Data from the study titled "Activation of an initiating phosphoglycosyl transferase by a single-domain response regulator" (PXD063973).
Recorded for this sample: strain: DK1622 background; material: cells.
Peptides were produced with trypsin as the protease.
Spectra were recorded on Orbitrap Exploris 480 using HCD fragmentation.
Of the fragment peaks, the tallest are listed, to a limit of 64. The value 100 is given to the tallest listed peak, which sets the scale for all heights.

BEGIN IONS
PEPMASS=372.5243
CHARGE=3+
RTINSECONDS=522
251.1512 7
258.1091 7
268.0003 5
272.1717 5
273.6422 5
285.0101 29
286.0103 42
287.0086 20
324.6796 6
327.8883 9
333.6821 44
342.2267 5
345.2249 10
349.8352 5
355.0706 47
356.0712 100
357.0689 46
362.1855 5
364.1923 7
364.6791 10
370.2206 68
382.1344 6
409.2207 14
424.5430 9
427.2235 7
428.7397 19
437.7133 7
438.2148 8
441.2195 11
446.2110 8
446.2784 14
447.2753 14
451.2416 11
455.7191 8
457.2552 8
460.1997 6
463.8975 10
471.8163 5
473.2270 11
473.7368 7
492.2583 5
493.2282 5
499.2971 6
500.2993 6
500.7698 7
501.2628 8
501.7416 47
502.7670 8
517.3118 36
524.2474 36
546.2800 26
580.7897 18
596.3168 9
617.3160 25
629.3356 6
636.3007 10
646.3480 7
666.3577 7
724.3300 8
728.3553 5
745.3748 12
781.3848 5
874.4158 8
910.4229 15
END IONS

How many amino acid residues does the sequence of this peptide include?
Length: 10 residues.

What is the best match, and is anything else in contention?
LGAEQAHYAR
Confidence: 99%

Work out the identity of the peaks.
409.2207 [y3], 546.2800 [y4], 273.6422 [y4++], 617.3160 [y5], 745.3748 [y6], 874.4158 [y7], 437.7133 [y7++], 473.2270 [y8++], 501.7416 [y9++], 728.3553 [y6-NH3], 364.6791 [y6-NH3++], 493.2282 [y9-NH3++], 438.2148 [y7++ iso1]

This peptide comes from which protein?
DnaK family protein (MXAN_7025, Q1CWT5), residues 514 to 523.